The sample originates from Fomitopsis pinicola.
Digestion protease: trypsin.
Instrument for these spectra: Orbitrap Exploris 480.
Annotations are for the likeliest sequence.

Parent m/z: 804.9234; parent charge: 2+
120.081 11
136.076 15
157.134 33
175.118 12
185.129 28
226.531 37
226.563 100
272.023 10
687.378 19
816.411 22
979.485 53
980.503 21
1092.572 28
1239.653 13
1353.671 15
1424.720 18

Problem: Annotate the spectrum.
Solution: 120.081 = immonium F, 136.076 = immonium Y, 157.134 = a2, 175.118 = y1, 185.129 = b2, 687.378 = y6, 816.411 = y7, 979.485 = y8, 1092.572 = y9, 1239.653 = y10, 1353.671 = y12, 1424.720 = y13

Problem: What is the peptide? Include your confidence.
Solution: AIAGGFIYENPTVTR
Reliability: confident, 99%

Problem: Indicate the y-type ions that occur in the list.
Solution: y1, y6, y7, y8, y9, y10, y12 and y13.

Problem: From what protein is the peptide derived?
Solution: Carrier domain-containing protein (FOMPIDRAFT_1169721, S8F6C6, Fomitopsis schrenkii), residues 642 to 656.

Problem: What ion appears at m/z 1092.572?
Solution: The peak at m/z 1092.572 is y9: the last 9 residues (IYENPTVTR), charge 1+.

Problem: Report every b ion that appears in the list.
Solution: b2.